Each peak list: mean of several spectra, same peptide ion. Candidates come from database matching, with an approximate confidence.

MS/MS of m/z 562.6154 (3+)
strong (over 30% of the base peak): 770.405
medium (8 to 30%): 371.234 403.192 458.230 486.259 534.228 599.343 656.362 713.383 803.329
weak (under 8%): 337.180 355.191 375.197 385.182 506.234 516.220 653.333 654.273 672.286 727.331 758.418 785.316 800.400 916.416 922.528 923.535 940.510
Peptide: PASFMPDGIGGGLDVPR (confidence 99%)
Formula: C74H116N20O23S | Theoretical neutral mass: 1684.8243 Da | Share of listed intensity explained: 82% | Cleavages seen: 10 of 16
Marked peaks: 371.234 (y3), 375.197 (a4), 385.182 (b4-H2O), 403.192 (b4), 486.259 (y4), 506.234 (a5), 516.220 (b5-H2O), 534.228 (b5), 599.343 (y5), 656.362 (y6), 713.383 (y7), 770.405 (y8), 785.316 (b8-H2O), 803.329 (b8), 916.416 (b9), 940.510 (y10)

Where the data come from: Species: Zea mays. MS2 fragmentation method: CID.